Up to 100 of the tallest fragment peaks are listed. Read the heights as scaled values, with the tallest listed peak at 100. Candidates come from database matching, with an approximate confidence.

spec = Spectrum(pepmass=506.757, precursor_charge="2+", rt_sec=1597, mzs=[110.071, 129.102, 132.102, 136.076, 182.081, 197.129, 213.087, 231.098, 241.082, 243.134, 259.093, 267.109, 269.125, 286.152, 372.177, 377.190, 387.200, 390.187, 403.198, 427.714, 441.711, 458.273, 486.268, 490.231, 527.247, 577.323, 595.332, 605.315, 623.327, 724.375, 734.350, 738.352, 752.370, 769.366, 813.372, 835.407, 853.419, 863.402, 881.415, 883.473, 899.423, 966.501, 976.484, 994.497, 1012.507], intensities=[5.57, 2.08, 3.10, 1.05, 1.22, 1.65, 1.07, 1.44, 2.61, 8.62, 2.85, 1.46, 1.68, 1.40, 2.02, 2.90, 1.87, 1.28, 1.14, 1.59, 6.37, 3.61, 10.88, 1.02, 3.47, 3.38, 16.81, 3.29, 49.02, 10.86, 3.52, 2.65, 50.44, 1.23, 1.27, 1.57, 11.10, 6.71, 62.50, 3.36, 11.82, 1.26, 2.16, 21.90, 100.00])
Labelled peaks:
m/z 132.10: y1
m/z 390.19: y3
m/z 527.25: y4
m/z 883.47: y7
m/z 286.15: b2
m/z 387.20: b3
m/z 486.27: b4
m/z 623.33: b5
m/z 752.37: b6
m/z 881.42: b7
m/z 243.13: y2-H2O
m/z 372.18: y3-H2O
m/z 269.13: b2-NH3
m/z 605.32: b5-H2O
m/z 863.40: b7-H2O
m/z 458.27: a4
m/z 595.33: a5
m/z 724.38: a6
m/z 853.42: a7
m/z 1012.51: parent
m/z 231.10: int. EE-CO
m/z 241.08: int. EE-H2O
m/z 259.09: int. EE
m/z 267.11: int. HE
m/z 110.07: imm(H)
Matches:
1) ERTVHEEL | 0.99
Molecular formula: C42H69N13O16
Monoisotopic mass: 1011.4985 Da
Share of listed intensity explained: 84%
Backbone bonds with an ion: 7 of 7
Residues whose order the peaks leave open: none

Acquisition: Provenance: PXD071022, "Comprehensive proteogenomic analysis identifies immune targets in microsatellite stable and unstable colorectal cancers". Biological source: Homo sapiens. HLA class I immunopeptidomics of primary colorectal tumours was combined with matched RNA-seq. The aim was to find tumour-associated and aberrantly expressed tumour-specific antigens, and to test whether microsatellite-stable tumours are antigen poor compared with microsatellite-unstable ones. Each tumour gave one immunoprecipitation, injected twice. Take into account that no protease digestion was applied to these peptides. Which instrument? Orbitrap Ascend.